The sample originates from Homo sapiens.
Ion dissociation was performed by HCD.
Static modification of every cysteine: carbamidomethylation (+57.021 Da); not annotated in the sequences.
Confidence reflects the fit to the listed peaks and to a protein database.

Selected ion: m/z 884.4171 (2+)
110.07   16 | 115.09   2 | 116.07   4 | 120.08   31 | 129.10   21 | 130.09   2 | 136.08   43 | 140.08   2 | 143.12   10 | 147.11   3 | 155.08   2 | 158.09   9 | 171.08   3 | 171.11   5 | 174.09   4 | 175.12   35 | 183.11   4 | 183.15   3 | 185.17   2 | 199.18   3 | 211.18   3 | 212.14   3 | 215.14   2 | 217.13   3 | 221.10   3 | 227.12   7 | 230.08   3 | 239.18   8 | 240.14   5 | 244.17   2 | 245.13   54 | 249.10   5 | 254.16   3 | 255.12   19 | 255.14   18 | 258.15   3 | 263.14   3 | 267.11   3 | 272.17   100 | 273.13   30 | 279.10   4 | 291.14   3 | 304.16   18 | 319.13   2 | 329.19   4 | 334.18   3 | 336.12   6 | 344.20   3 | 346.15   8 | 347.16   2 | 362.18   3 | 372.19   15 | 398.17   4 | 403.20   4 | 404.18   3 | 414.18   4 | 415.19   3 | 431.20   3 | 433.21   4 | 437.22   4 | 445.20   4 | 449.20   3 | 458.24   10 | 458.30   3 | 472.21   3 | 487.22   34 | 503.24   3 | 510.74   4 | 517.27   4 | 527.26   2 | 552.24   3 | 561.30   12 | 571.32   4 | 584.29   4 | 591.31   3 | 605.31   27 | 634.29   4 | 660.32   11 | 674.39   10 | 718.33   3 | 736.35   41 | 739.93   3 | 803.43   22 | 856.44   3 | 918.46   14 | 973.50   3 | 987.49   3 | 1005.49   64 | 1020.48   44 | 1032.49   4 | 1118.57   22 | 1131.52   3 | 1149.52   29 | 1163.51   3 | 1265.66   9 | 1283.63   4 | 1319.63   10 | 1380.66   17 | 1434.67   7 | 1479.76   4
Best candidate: GLYDGIEHFMFGEPR
How sure: 99%
PTMs: none
Chemical formula: C81H114N20O23S
Theoretical neutral mass: 1766.8086 Da
Bonds covered: 10 of 14
From protein: Melanoma-associated antigen B10 (MAGEB10, Q96LZ2)
Location: 231-245
Taxon: Homo sapiens
Neutral mass: 1766.820 Da
Residues whose order the peaks leave open: G1-L2, G5-I6, H8-F9, G12-E13
Ions assigned: 110.07 [H immonium], 120.08 [F immonium], 136.08 [Y immonium], 143.12 [a2], 158.09 [y1-NH3], 171.11 [b2], 175.12 [y1], 249.10 [internal EH-H2O], 254.16 [y2-H2O], 255.14 [y2-NH3], 267.11 [internal EH], 272.17 [y2], 279.10 [internal YD], 334.18 [b3], 336.12 [internal YDG], 414.18 [internal EHF], 431.20 [b4-H2O], 433.21 [y7-H2O^2], 437.22 [internal GIEH], 449.20 [b4], 458.24 [y4], 510.74 [y8^2], 605.31 [y5], 660.32 [y11^2], 718.33 [y6-H2O], 736.35 [y6], 1020.48 [y8], 1032.49 [b9], 1149.52 [y9], 1319.63 [y11], 1434.67 [y12]